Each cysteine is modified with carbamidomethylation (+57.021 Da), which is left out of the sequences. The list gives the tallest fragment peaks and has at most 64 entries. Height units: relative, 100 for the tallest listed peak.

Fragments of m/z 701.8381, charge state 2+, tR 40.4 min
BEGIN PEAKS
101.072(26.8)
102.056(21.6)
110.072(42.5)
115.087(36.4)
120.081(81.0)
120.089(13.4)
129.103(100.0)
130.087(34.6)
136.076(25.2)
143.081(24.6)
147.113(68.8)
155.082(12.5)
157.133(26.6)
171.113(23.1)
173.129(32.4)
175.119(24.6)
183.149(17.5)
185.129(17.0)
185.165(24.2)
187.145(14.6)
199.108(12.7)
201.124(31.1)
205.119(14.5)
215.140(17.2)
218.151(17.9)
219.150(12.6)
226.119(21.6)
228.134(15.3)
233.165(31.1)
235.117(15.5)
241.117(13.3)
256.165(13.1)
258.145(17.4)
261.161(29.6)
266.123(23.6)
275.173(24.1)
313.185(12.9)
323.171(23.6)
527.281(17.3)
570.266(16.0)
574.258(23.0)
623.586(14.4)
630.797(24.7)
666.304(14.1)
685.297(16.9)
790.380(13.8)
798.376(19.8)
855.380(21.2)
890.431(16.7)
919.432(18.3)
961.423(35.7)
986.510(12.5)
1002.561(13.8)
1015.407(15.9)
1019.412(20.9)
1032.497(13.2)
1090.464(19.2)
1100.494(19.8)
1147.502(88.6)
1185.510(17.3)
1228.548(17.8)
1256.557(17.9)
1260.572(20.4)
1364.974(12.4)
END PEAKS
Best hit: AAIGEYLDCIGAK with a sodium ion in place of a proton (+21.982 Da); the site is not settled, probability 90%
Protein: Acetate kinase (ackA, B0M9X0) | Organism: Anaerostipes caccae | Neutral mass: 1401.662 Da
Interpreted peaks: 102.056 [E immonium] | 115.087 [a2] | 129.103 [y1-H2O] | 130.087 [y1-NH3] | 136.076 [Y immonium] | 143.081 [b2] | 147.113 [y1] | 157.133 [internal AI-CO] | 171.113 [internal IG] | 185.129 [internal AI] | 201.124 [y2-NH3] | 218.151 [y2] | 256.165 [b3] | 258.145 [y3-NH3] | 275.173 [y3] | 313.185 [b4] | 574.258 [y10(2+)] | 630.797 [y11(2+)] | 685.297 [y6] | 798.376 [y7] | 855.380 [b8] | 961.423 [y8] | 1015.407 [b9] | 1090.464 [y9] | 1147.502 [y10] | 1185.510 [b11] | 1256.557 [b12] | 1260.572 [y11]

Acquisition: Organisms in this study: Anaerostipes caccae and Pseudoramibacter alactolyticus. Recorded for this sample: material: cells; time: mid-exponential phase. Digestion was done with trypsin. Instrument: Q Exactive; fragmentation: HCD.